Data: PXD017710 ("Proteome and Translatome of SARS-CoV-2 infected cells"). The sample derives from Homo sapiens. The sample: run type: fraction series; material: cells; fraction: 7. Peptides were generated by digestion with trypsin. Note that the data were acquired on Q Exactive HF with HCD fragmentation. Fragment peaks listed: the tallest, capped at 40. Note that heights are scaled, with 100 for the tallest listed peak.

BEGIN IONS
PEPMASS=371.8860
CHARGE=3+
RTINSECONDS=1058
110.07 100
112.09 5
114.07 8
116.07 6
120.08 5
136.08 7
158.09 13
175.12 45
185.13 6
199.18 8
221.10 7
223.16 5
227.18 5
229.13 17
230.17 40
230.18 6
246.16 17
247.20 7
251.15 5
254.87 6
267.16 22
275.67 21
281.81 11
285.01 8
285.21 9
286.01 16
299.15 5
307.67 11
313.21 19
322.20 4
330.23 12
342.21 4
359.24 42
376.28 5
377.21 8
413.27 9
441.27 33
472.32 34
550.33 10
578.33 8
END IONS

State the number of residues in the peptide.
The peptide has 7 residues.

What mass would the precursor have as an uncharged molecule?
The neutral mass is 1112.636 Da, from (m/z − 1.00728) × 3.

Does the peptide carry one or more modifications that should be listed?
Yes. To report: a TMT 6/10/11-plex tag on the N-terminus and oxidation on M1.

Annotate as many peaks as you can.
H immonium	110.07
R-NH3 immonium	112.09
y(1)-NH3	158.09
y(1)	175.12
internal IA	185.13
internal LI-CO	199.18
internal HL-CO	223.16
internal LI	227.18
y(2)-NH3	229.13
intact tag	230.17
y(2)	246.16
internal HL	251.15
y(3)-NH3	342.21
y(3)	359.24
b(1)	377.21
b(2)-CH4SO	441.27
y(4)	472.32
b(3)-CH4SO	578.33

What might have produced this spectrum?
{"[+229.1629]-M[+15.9949]QHLIAR": 0.99}

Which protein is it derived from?
Pyruvate kinase PKM (PKM, P14618), residues 377 to 383.

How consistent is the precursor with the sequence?
m/z (calc) = 371.8849; error = +3.1 ppm.

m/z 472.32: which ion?
Ion: y(4). m/z: 472.32. Corresponds to the last 4 residues (LIAR), charge 1+.

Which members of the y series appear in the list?
y1, y2, y3 and y4.